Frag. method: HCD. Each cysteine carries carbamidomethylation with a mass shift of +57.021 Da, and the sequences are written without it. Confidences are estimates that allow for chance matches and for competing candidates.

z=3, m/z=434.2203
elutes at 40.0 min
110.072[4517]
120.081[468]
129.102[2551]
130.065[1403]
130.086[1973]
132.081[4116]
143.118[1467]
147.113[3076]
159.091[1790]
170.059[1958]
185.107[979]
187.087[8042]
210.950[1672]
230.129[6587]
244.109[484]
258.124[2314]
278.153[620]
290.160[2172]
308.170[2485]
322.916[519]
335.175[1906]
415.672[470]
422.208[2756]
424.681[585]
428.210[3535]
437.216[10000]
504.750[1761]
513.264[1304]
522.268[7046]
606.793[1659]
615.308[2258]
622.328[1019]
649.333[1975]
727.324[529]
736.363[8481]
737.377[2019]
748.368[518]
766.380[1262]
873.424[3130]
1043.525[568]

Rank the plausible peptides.
AWGLHSNISGMK
Match probability: 0.99

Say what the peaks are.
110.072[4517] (Imm-H)
120.081[468] (none)
129.102[2551] (y1-H2O)
130.065[1403] (none)
130.086[1973] (y1-NH3)
132.081[4116] (none)
143.118[1467] (none)
147.113[3076] (y1)
159.091[1790] (Imm-W)
170.059[1958] (none)
185.107[979] (none)
187.087[8042] (none)
210.950[1672] (none)
230.129[6587] (a2)
244.109[484] (WG internal)
258.124[2314] (b2)
278.153[620] (y2)
290.160[2172] (none)
308.170[2485] (GLH internal)
322.916[519] (none)
335.175[1906] (y3)
415.672[470] (none)
422.208[2756] (y4)
424.681[585] (none)
428.210[3535] (none)
437.216[10000] (y8++)
504.750[1761] (none)
513.264[1304] (y10-H2O++)
522.268[7046] (y10++)
606.793[1659] (y11-NH3++)
615.308[2258] (y11++)
622.328[1019] (none)
649.333[1975] (y6)
727.324[529] (none)
736.363[8481] (y7)
737.377[2019] (none)
748.368[518] (none)
766.380[1262] (none)
873.424[3130] (y8)
1043.525[568] (y10)

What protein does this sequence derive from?
CHD1 helical C-terminal domain containing protein 1 (CHCT1, Q86WR6), residues 170 to 181.

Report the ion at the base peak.
m/z 437.216 = y8++; the last 8 residues (HSNISGMK), charge 2+.

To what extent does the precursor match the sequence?
Theoretical m/z = 434.2204, thus error = -0.2 ppm.